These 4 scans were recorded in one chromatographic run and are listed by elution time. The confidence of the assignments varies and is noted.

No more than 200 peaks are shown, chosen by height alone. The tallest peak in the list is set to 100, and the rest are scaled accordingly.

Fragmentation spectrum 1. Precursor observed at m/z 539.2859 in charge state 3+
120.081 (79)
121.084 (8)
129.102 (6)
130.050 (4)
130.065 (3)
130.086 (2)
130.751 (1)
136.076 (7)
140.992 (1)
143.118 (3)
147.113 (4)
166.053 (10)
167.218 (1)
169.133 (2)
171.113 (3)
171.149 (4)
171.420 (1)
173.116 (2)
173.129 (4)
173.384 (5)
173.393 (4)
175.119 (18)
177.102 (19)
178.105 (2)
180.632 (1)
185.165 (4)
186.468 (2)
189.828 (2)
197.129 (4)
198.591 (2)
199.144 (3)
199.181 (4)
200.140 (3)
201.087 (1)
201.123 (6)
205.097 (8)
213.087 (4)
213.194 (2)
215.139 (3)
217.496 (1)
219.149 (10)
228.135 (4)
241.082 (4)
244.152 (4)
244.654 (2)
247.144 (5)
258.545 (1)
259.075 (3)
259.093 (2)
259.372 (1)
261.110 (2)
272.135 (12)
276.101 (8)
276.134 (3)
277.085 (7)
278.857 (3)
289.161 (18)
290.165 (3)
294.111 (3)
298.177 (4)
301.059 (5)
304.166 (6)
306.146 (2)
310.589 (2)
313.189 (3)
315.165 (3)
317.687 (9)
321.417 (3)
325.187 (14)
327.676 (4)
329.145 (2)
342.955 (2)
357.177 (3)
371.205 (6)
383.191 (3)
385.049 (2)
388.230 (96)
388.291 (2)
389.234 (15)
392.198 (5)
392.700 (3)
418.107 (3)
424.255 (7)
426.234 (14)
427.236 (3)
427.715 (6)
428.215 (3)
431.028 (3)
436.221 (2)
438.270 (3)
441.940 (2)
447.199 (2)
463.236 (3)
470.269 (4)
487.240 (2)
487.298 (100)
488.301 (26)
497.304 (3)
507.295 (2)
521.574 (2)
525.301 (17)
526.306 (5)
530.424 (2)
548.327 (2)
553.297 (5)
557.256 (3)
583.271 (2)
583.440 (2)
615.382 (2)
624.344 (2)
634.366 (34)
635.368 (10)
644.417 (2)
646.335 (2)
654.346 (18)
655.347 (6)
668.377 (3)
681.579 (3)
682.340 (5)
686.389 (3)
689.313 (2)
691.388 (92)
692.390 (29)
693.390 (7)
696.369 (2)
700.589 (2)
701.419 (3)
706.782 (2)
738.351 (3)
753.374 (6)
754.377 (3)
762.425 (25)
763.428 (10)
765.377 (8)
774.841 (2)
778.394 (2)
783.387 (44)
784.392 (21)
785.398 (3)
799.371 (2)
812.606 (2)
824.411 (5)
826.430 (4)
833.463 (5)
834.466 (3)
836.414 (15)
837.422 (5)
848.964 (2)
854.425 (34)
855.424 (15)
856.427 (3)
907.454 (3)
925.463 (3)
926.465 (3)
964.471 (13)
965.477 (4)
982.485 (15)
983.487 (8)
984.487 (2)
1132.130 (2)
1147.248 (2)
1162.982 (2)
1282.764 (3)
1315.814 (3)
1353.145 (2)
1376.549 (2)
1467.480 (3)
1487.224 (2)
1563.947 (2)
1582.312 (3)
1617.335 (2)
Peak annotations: nothing assigned
Best match: unassigned
Observed mass: 1614.836 Da

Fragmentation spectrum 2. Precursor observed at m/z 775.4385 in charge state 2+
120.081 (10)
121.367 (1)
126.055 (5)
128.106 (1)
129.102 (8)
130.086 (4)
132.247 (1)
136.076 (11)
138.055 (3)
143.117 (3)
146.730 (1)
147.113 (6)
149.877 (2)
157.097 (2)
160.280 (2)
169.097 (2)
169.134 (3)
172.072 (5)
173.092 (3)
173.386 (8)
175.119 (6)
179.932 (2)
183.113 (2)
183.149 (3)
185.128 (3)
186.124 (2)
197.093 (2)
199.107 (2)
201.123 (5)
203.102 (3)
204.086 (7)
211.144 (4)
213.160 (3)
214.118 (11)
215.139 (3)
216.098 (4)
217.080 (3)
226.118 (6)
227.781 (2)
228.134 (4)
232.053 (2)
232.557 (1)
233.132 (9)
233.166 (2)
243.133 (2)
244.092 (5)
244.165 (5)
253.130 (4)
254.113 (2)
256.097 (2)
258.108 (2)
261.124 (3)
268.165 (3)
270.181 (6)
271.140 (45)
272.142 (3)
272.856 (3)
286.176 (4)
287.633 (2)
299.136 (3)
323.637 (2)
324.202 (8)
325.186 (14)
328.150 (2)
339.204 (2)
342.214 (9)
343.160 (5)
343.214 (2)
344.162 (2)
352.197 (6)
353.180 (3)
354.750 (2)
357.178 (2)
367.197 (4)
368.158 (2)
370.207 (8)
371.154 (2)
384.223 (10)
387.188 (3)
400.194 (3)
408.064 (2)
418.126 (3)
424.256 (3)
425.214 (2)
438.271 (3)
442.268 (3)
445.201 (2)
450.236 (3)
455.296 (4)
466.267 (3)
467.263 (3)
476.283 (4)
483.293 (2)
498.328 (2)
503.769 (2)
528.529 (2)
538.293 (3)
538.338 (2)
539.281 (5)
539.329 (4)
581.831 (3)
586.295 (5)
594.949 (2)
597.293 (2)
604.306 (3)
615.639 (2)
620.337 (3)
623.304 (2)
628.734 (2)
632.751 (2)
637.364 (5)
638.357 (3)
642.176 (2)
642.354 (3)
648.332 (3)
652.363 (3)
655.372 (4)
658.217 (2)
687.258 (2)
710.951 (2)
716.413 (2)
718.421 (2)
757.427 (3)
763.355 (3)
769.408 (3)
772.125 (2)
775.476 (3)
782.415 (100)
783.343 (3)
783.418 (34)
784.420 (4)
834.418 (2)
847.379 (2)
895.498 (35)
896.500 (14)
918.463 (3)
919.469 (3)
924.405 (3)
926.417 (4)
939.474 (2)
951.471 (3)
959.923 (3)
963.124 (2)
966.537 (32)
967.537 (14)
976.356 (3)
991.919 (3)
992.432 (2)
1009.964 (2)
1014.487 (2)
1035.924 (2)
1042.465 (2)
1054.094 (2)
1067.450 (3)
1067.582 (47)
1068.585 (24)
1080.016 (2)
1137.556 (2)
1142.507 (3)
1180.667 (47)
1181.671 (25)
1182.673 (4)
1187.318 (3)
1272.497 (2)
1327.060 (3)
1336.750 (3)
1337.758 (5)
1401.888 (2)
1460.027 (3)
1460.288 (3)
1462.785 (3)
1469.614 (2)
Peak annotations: 175.119 = y1 +R | 400.194 = y4 +AD(-h2o)G | 586.295 = y6 +SV | 782.415 = y8 +PV | 895.498 = y9 +L | 966.537 = y10 +A | 1067.582 = y11 +T | 1180.667 = y12 +L | 1336.750 = y14 +GV | 214.118 = b2 +VN | 271.140 = b3 +G | 370.207 = b4 +V | 483.293 = b5 +L | 655.372 = b7 +TA | 581.831 = y12-H2O^2+ | 197.093 = b2-NH3 | 253.130 = b3-H2O | 254.113 = b3-NH3 | 352.197 = b4-H2O | 353.180 = b4-NH3 | 466.267 = b5-NH3 | 637.364 = b7-H2O | 186.124 = a2 | 342.214 = a4 | 455.296 = a5 | 129.102 = int(GV-CO) | 157.097 = int(GV) | 172.072 = int(NG) | 173.092 = int(TA) | 183.149 = int(LP-CO) | 185.128 = int(AL) | 211.144 = int(LP) | 213.160 = int(VL) | 215.139 = int(LT) | 268.165 = int(LTA-H2O) | 270.181 = int(GVL) | 286.176 = int(LTA) | 384.223 = int(NGVL) | 272.142 = b3 isotope | 343.214 = a4 isotope | 783.418 = y8 isotope | 784.420 = y8 2nd isotope | 896.500 = y9 isotope | 967.537 = y10 isotope | 1068.585 = y11 isotope | 1181.671 = y12 isotope | 1182.673 = y12 2nd isotope | 1337.758 = y14 isotope
Best match: VNGVLTALPVSVAD(-h2o)GR
P(correct): 80%
Other possibilities: VNGVLTALPVS(-h2o)VADGR - 5%; anything else - 15%
Positional isomers that this scan does not fully resolve.
Observed mass: 1548.862 Da

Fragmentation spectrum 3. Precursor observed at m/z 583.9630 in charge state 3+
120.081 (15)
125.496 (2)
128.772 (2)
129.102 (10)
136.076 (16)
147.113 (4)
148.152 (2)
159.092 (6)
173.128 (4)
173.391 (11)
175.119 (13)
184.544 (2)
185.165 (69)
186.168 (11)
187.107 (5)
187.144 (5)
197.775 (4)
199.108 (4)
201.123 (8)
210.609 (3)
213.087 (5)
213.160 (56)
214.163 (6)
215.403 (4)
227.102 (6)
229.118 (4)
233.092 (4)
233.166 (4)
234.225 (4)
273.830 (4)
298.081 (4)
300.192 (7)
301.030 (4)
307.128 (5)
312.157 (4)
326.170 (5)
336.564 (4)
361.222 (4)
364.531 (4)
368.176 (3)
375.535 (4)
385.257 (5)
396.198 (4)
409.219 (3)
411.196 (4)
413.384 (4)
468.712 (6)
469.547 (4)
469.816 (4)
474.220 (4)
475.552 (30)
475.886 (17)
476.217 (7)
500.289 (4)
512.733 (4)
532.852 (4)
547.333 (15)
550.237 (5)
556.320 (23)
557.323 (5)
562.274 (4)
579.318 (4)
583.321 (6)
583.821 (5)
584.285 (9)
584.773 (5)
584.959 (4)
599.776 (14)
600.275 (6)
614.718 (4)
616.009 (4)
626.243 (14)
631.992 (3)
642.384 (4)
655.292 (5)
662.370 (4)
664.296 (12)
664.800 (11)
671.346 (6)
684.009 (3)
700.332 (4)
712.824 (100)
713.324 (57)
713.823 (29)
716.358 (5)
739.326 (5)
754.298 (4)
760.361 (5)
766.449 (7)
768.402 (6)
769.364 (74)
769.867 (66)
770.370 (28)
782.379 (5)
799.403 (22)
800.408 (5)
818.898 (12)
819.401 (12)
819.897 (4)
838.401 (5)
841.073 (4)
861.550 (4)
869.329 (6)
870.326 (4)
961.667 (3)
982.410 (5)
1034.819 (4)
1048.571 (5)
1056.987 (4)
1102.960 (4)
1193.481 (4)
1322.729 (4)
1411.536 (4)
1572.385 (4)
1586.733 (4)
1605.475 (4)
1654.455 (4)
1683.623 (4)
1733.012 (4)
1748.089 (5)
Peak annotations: 175.119 = y1 +R | 385.257 = y3 +PL | 556.320 = y5 +GN | 671.346 = y6 +D | 799.403 = y7 +Q | 468.712 = y8^2+ +D(na) | 550.237 = y9^2+ +Y | 599.776 = y10^2+ +V | 664.296 = y11^2+ +E | 712.824 = y12^2+ +P | 475.552 = y12^3+ | 769.364 = y13^2+ +L | 818.898 = y14^2+ +V | 213.160 = b2 +LV | 782.379 = y7-NH3 | 655.292 = y11-H2O^2+ | 760.361 = y13-H2O^2+ | 185.165 = a2 | 199.108 = int(PE-CO) | 201.123 = int(EV-CO) | 227.102 = int(PE) | 229.118 = int(EV) | 326.170 = int(PEV) | 626.243 = int(PEVYD(na)) | 754.298 = int(PEVYD(na)Q) | 136.076 = imm(Y) | 186.168 = a2 isotope | 214.163 = b2 isotope | 475.886 = y12^3+ isotope | 476.217 = y12^3+ 2nd isotope | 557.323 = y5 isotope | 600.275 = y10^2+ isotope | 664.800 = y11^2+ isotope | 713.324 = y12^2+ isotope | 713.823 = y12^2+ 2nd isotope | 769.867 = y13^2+ isotope | 770.370 = y13^2+ 2nd isotope | 800.408 = y7 isotope | 819.401 = y14^2+ isotope | 819.897 = y14^2+ 2nd isotope
Best match: LVLPEVYDQDGNPLR + a sodium ion in place of a proton (+21.982 Da) (site open)
P(correct): 90%
Observed mass: 1748.867 Da

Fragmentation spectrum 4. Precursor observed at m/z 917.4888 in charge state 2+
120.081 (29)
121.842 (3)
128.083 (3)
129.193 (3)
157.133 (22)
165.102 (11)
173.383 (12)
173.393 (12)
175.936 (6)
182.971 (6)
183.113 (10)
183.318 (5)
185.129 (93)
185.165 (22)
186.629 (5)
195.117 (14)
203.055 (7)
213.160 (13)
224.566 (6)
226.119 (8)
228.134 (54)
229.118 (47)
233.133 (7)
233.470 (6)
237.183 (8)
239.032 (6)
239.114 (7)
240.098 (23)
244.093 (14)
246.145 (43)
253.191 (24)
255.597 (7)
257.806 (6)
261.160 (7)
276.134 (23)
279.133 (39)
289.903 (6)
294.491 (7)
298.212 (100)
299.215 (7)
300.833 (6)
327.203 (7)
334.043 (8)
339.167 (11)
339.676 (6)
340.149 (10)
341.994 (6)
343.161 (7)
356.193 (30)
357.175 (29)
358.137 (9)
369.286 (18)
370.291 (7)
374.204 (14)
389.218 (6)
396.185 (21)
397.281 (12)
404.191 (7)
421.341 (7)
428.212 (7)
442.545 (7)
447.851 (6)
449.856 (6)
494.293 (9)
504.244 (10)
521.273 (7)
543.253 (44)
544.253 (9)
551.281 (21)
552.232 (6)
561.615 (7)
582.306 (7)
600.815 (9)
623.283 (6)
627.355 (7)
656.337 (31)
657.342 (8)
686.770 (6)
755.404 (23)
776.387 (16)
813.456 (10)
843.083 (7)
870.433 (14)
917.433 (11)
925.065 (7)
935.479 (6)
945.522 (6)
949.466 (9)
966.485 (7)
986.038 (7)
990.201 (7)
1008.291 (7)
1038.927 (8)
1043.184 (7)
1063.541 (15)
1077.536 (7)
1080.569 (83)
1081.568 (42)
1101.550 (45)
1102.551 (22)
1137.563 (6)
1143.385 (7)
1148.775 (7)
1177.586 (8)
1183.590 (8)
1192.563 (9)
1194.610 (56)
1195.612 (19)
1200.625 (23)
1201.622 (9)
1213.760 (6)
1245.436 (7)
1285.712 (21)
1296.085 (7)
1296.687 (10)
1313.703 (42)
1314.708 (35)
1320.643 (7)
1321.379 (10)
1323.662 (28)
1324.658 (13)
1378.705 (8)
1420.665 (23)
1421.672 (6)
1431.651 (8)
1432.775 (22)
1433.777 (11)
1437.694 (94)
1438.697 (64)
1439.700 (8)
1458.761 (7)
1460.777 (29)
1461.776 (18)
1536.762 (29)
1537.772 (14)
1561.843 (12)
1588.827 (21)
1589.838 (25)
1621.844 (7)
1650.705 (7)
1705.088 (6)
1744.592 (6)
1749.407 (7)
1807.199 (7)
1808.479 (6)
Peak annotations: 246.145 = y2 +QV | 374.204 = y3 +Q | 521.273 = y4 +F | 870.433 = y7 +D(na)VL | 1080.569 = y9 +PL | 1194.610 = y10 +N | 1323.662 = y11 +E | 1437.694 = y12 +N | 1536.762 = y13 +V | 185.129 = b2 +LA | 298.212 = b3 +L | 397.281 = b4 +V | 1101.550 = b10 | 1200.625 = b11 +V | 1313.703 = b12 +L | 1460.777 = b13 +F | 1588.827 = b14 +Q | 228.134 = y2-H2O | 229.118 = y2-NH3 | 356.193 = y3-H2O | 357.175 = y3-NH3 | 504.244 = y4-NH3 | 966.485 = y8-NH3 | 1063.541 = y9-NH3 | 1177.586 = y10-NH3 | 1420.665 = y12-NH3 | 494.293 = b5-NH3 | 1183.590 = b11-NH3 | 1296.687 = b12-NH3 | 157.133 = a2 | 369.286 = a4 | 1285.712 = a12 | 1432.775 = a13 | 185.165 = int(LV-CO) | 213.160 = int(LV) | 244.093 = int(NE) | 261.160 = int(LF) | 276.134 = int(FQ) | 327.203 = int(LVN) | 343.161 = int(VNE) | 358.137 = int(NEN) | 389.218 = int(LFQ) | 404.191 = int(FQQ) | 120.081 = imm(F) | 299.215 = b3 isotope | 370.291 = a4 isotope | 1081.568 = y9 isotope | 1102.551 = b10 isotope | 1195.612 = y10 isotope | 1201.622 = b11 isotope | 1314.708 = b12 isotope | 1324.658 = y11 isotope | 1421.672 = y12-NH3 isotope | 1433.777 = a13 isotope | 1438.697 = y12 isotope | 1439.700 = y12 2nd isotope | 1461.776 = b13 isotope | 1537.772 = y13 isotope | 1589.838 = b14 isotope
Best match: LALVNENPLDVLFQQV with a sodium ion in place of a proton (+21.982 Da) (unlocalised)
P(correct): 90%
Observed mass: 1832.963 Da

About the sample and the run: Recorded for this sample: organism: human gut microbiota; material: fecal microbes (stool). The peptides come from proteins digested with trypsin. Instrument and fragmentation method: Orbitrap Fusion, HCD.